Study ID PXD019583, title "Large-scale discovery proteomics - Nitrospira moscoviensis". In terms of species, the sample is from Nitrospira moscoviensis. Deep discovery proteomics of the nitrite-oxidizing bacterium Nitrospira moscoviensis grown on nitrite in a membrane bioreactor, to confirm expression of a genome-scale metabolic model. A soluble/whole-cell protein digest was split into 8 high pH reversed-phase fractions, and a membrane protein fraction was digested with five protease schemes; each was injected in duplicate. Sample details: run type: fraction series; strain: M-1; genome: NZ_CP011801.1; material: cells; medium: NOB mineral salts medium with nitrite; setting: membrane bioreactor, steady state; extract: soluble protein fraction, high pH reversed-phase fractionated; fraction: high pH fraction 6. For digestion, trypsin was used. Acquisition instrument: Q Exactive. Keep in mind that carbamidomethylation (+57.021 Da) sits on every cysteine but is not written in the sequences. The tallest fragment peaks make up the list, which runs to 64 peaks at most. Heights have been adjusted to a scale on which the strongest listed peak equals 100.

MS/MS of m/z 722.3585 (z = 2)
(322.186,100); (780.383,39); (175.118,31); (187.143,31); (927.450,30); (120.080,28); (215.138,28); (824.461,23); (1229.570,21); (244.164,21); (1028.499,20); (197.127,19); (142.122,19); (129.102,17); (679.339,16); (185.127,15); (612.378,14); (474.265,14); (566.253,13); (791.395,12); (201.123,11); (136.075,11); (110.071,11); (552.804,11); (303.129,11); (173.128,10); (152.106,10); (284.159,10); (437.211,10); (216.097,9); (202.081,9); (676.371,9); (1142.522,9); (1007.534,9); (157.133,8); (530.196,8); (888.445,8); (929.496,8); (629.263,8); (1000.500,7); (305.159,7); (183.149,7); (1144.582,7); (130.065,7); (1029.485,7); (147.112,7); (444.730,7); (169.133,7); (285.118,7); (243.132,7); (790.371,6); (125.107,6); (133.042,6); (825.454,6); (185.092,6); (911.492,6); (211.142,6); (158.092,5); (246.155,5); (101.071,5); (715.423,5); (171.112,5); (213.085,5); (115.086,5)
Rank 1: LTSNTFTLEDFR [near certain, 99%]
Mods: none; Monoisotopic mass: 1442.7042 Da; Error: -1.2 ppm; Source protein: Signal recognition particle protein (ffh, A0A0K2GG99); Protein positions: 326-337; Precursor neutral mass: 1442.702 Da
Assignments: 120.080 -> imm. F, 158.092 -> y1-NH3, 175.118 -> y1, 187.143 -> a2, 197.127 -> b2-H2O, 202.081 -> int. SN, 215.138 -> b2, 216.097 -> int. NT, 243.132 -> int. LE, 284.159 -> b3-H2O, 285.118 -> int. TSN-H2O, 303.129 -> int. TSN, 305.159 -> y2-NH3, 322.186 -> y2, 437.211 -> y3, 566.253 -> y4, 679.339 -> y5, 780.383 -> y6, 927.450 -> y7, 1028.499 -> y8, 1229.570 -> y10